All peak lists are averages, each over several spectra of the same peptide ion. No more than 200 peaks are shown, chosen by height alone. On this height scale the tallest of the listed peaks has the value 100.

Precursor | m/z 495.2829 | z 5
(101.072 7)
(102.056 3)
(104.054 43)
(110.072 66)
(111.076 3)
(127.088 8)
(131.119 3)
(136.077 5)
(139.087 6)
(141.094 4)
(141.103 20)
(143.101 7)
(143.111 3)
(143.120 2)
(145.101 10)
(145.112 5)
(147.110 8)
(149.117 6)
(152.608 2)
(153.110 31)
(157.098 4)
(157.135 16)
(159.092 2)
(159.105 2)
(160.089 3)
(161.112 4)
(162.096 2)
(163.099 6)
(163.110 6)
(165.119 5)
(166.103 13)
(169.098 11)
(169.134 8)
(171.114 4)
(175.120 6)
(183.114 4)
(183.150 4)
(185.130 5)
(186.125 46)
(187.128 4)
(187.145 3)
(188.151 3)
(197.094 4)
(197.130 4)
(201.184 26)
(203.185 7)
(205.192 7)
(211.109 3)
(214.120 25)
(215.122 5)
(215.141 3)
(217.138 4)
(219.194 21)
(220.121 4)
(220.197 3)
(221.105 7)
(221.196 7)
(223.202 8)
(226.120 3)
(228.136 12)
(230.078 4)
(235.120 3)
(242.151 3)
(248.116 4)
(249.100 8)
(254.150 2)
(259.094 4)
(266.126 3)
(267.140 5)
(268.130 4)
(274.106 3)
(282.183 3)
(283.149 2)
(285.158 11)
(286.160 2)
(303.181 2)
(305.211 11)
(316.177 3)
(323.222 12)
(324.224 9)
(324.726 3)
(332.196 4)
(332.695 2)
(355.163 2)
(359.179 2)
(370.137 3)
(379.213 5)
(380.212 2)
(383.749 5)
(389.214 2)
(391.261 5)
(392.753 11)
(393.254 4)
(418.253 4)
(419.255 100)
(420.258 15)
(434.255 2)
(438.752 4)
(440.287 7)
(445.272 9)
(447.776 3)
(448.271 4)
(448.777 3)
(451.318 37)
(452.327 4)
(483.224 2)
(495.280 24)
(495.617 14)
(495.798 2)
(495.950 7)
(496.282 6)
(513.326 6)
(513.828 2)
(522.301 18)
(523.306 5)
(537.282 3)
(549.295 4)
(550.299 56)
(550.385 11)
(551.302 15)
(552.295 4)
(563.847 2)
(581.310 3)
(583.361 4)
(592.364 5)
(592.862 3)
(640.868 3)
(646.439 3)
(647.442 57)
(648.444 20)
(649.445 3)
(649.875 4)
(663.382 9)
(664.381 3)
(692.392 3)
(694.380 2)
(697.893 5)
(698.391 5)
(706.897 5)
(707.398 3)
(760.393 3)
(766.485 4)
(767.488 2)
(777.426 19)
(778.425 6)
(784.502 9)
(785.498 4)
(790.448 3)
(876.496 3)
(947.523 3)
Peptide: (+304.21)-NMINVALNN(+0.98)GTLQHPVK(+304.21)
Certainty: 0.95
Modified residues: an iTRAQ 8-plex tag on the N-terminus, deamidation on N9 and an iTRAQ 8-plex tag on K17
Molecular formula: C94[13C]14H182N30[15N]2O31S
Intensity explained: 64%
Bond coverage: 15 of 16
Source protein: Small ribosomal subunit protein uS5 (rpsE, P0A7W1)
Location: 70-86
Taxon: Escherichia coli
Interpreted peaks: {"451.318": "y1", "550.385": "y2", "647.442": "y3", "784.502": "y4", "392.753": "y4++", "513.326": "y6++", "563.847": "y7++", "592.364": "y8++", "649.875": "y9++", "706.897": "y10++", "419.255": "b1", "550.299": "b2", "663.382": "b3", "777.426": "b4", "876.496": "b5", "947.523": "b6", "766.485": "y4-H2O", "448.271": "y5-NH3++", "583.361": "y8-H2O++", "640.868": "y9-H2O++", "697.893": "y10-H2O++", "790.448": "y12-NH3++", "760.393": "b4-NH3", "391.261": "a1", "522.301": "a2", "495.280": "precursor^5", "143.120": "int VA-CO", "157.135": "int AL-CO", "169.134": "int PV-CO", "171.114": "int VA", "185.130": "int AL", "186.125": "int NV-CO", "187.145": "int TL-CO", "197.130": "int PV", "214.120": "int NV", "215.141": "int TL", "228.136": "int IN", "230.078": "int NN(+0.98)", "235.120": "int HP", "242.151": "int LQ", "266.126": "int QH", "274.106": "int N(+0.98)GT", "285.158": "int NVA", "359.179": "int MIN", "379.213": "int LQH", "101.072": "Imm-Q", "104.054": "Imm-M", "110.072": "Imm-H", "305.211": "intact tag", "111.076": "Imm-H M+1", "187.128": "int NV-CO M+1", "215.122": "int NV M+1", "286.160": "int NVA M+1", "380.212": "int LQH M+1", "393.254": "y4++ M+1", "420.258": "b1 M+1", "448.777": "y5-NH3++ M+1", "452.327": "y1 M+1", "513.828": "y6++ M+1", "523.306": "a2 M+1", "551.302": "b2 M+1", "592.862": "y8++ M+1", "648.444": "y3 M+1", "649.445": "y3 M+2", "664.381": "b3 M+1", "698.391": "y10-H2O++ M+1", "707.398": "y10++ M+1", "767.488": "y4-H2O M+1", "778.425": "b4 M+1", "785.498": "y4 M+1"}

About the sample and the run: organism=Escherichia coli. MS/MS fragmentation: HCD.